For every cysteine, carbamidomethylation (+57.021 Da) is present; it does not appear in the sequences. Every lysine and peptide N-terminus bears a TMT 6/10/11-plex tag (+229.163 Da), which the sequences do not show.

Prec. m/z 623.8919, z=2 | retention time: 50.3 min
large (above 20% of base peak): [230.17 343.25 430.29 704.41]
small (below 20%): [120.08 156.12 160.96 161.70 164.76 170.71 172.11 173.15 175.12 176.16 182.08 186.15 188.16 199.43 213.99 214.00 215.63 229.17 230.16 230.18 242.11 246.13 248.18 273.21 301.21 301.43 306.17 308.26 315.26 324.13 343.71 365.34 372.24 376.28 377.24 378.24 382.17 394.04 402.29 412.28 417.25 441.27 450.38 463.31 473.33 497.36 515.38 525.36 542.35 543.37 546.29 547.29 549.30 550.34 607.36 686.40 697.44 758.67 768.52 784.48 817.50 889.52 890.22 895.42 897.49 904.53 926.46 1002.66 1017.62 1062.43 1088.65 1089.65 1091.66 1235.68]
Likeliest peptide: LSLPGSSK [99%]
Mods: only the fixed ones | Elemental formula: C50[13C]8H101N11[15N]2O16 | Mass error: -0.5 ppm | Explained intensity: 68% | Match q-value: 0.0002 | Source protein: E3 ubiquitin-protein ligase TRIP12 (Trip12, G5E870) | Protein positions: 277-284 | Neutral mass: 1245.769 Da | Order taken from the database: none
Peak identities: 230.17 -> tag ion; 242.11 -> internal-PGS; 315.26 -> a1; 343.25 -> b1; 343.71 -> y5-H2O 2+; 376.28 -> y1; 402.29 -> a2; 412.28 -> b2-H2O; 430.29 -> b2; 463.31 -> y2; 515.38 -> a3; 525.36 -> b3-H2O; 543.37 -> b3; 550.34 -> y3; 607.36 -> y4; 686.40 -> y5-H2O; 697.44 -> b5; 704.41 -> y5; 784.48 -> b6; 817.50 -> y6; 904.53 -> y7

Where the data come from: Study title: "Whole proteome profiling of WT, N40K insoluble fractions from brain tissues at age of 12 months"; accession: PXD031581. Origin (species): Mus musculus. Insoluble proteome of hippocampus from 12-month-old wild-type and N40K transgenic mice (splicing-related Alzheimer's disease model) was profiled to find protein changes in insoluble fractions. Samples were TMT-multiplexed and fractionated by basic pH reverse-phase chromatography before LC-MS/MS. Experimental condition: run type: fraction series; material: hippocampus; time: 12 months of age; extract: RIPA-insoluble fraction (8 M urea, 2% SDS); tmt mix: wild type and N40K transgenic; fraction: 30. Digestion protease: trypsin. The instrument was Q Exactive HF, and the fragmentation method was HCD.